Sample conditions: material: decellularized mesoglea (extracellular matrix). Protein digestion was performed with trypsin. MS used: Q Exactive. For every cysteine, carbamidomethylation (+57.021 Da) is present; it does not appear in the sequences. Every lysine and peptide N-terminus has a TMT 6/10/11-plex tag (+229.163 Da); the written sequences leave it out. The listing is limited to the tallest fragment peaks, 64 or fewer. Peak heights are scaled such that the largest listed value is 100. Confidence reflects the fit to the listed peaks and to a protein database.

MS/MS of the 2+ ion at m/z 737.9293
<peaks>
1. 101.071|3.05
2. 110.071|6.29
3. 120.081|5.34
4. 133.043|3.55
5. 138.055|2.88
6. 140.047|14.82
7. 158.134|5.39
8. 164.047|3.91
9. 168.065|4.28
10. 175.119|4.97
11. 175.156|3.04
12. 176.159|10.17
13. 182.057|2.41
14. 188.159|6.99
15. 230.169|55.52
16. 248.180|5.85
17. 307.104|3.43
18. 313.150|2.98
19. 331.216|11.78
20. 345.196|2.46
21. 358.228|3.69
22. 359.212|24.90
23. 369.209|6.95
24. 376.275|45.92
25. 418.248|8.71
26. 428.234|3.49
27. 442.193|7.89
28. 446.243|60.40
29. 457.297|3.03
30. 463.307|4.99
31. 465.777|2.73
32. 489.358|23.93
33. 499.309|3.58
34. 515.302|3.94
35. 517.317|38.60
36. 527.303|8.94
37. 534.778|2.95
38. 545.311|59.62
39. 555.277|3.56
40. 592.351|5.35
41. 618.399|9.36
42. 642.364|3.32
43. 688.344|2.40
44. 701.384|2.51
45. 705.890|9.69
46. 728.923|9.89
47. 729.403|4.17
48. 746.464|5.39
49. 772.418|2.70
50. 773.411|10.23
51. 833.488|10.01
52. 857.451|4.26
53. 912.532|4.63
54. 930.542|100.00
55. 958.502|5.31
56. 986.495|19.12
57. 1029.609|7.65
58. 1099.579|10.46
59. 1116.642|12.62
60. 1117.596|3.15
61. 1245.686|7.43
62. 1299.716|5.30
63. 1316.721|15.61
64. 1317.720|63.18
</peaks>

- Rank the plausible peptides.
  ESVPSQEIK, 99%

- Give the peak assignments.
  101.07 = immonium Q; 230.17 = whole tag; 313.15 = PSQ internal; 331.22 = a1+; 359.21 = b1+; 376.28 = y1+; 418.25 = a2+; 428.23 = b2-H2O+; 442.19 = PSQE internal; 446.24 = b2+; 465.78 = y6++; 489.36 = y2+; 517.32 = a3+; 527.30 = b3-H2O+; 545.31 = b3+; 555.28 = PSQEI internal; 618.40 = y3+; 642.36 = b4+; 728.92 = p-H2O++; 746.46 = y4+; 833.49 = y5+; 857.45 = b6+; 912.53 = y6-H2O+; 930.54 = y6+; 958.50 = a7+; 986.50 = b7+; 1029.61 = y7+; 1099.58 = b8+; 1116.64 = y8+

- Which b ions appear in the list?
  b1, b2, b3, b4, b6, b7 and b8.

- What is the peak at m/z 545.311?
  m/z 545.311: b3+, the first 3 residues (ESV), charge 1+.

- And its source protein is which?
  Muscle, skeletal, receptor tyrosine kinase-like protein (A0A1C9KCX0), residues 272 to 280 (shared; other genes: 1).